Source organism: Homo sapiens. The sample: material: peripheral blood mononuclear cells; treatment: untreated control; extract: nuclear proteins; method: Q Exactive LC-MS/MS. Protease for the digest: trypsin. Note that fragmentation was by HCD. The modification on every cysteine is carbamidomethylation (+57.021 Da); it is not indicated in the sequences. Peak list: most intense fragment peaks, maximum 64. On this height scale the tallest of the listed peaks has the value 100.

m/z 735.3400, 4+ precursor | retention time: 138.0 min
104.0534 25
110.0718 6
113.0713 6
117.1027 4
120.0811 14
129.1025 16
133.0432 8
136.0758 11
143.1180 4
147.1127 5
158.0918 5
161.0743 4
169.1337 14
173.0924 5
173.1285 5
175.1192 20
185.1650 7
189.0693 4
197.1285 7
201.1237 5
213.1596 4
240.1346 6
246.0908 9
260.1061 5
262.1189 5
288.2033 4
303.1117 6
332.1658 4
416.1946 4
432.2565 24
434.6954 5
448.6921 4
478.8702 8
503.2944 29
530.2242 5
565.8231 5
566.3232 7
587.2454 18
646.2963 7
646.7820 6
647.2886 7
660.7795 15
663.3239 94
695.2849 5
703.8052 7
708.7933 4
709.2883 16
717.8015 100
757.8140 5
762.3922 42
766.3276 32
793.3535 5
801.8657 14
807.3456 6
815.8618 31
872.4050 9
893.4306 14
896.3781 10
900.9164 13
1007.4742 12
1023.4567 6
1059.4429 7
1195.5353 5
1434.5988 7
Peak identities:
ion	m/z
M immonium	104.0534
H immonium	110.0718
F immonium	120.0811
C(cam) immonium	133.0432
Y immonium	136.0758
y1-17	158.0918
int. GM-28	161.0743
int. PV-28	169.1337
int. SL-28	173.1285
y1	175.1192
int. VI-28	185.1650
int. GM	189.0693
int. PV	197.1285
int. SL	201.1237
int. VI	213.1596
int. MN	246.0908
b2	260.1061
int. NF	262.1189
y2	288.2033
int. GMN	303.1117
y6^2	332.1658
int. IGMN	416.1946
y4	432.2565
b7^2	448.6921
b11^3	478.8702
y5	503.2944
b8^2	530.2242
b9^2	587.2454
y6-17	646.2963
b10^2	660.7795
y6	663.3239
b11-18^2	708.7933
b11-17^2	709.2883
b11^2	717.8015
b12-17^2	757.8140
y7	762.3922
b12^2	766.3276
b13-17^2	807.3456
b13^2	815.8618
b14^2	872.4050
y8	893.4306
b7	896.3781
b15^2	900.9164
y9	1007.4742
b17^2	1023.4567
b8	1059.4429
y11	1195.5353
b11	1434.5988
Potential peptides:
- VCNDRNHYNFNPVIGMNMVCAGSLR, 0.99
Modified residues: only the fixed ones; Molecular formula: C122H192N40O37S4; Calculated monoisotopic mass: 2937.3255 Da; Bonds covered: 18 of 24; Measured neutral mass: 2937.331 Da